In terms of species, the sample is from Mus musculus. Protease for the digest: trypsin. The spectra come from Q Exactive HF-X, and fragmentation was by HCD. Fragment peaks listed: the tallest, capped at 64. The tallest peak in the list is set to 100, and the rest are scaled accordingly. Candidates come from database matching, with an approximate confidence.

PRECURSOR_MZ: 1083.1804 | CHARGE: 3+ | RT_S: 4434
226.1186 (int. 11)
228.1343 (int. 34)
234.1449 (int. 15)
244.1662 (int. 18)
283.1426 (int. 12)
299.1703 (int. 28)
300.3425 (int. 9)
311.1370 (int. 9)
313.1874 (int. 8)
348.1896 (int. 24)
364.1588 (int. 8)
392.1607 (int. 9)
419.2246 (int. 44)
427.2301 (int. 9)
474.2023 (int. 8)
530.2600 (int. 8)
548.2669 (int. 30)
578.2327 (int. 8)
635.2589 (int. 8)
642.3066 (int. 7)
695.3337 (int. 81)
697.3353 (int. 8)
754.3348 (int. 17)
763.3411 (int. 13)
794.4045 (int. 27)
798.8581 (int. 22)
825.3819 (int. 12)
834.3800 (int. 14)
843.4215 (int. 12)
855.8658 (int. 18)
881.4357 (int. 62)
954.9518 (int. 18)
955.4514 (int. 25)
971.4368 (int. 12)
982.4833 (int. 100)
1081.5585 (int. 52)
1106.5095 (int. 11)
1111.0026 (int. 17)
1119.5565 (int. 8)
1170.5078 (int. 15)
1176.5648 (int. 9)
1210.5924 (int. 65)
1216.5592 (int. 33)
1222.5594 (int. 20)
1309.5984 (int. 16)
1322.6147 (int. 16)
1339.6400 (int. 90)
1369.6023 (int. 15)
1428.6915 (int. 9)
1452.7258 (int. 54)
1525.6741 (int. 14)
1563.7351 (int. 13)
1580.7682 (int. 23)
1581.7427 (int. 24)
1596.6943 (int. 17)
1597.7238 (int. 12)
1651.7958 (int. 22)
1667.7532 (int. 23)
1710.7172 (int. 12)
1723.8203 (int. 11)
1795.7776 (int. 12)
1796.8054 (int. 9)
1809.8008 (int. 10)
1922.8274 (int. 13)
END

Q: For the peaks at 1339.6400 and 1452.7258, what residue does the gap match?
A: With a residue mass of 113.0841, leucine or isoleucine (L/I) matches the gap of 113.0858.

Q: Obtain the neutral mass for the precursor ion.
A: The m/z less the proton mass (1.00728), all multiplied by 3, is 3246.519 Da.

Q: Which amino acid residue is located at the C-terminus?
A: Lysine, i.e. K.

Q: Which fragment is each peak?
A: {"y2": 234.1449, "y3": 348.1896, "y4": 419.2246, "y5": 548.2669, "y6": 695.3337, "y7": 794.4045, "y8": 881.4357, "y9": 982.4833, "y10": 1081.5585, "y11": 1210.5924, "y12": 1339.6400, "y13": 1452.7258, "y14": 1580.7682, "y15": 1651.7958, "b2": 228.1343, "b3": 299.1703, "b4": 427.2301, "b9": 843.4215, "b12": 1222.5594, "b13": 1309.5984, "b15": 1525.6741, "b15(2+)": 763.3411, "b16": 1596.6943, "b16(2+)": 798.8581, "b17": 1667.7532, "b17(2+)": 834.3800, "b19(2+)": 954.9518, "y5-18": 530.2600, "y12-17": 1322.6147, "y14-17": 1563.7351, "b15-18(2+)": 754.3348, "b17-18(2+)": 825.3819, "LAQ internal": 313.1874, "b19(2+)+i": 955.4514}

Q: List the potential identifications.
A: NLAQGKGSSYSESSEAAQLEEVTSVFEANSK - almost certain

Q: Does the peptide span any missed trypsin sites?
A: Number missed: 1, directly after K6.

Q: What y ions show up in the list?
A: y2, y3, y4, y5, y6, y7, y8, y9, y10, y11, y12, y13, y14 and y15.

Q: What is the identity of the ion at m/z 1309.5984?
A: m/z 1309.5984 is assigned as b13, that is, the first 13 residues (NLAQGKGSSYSES), charge 1+.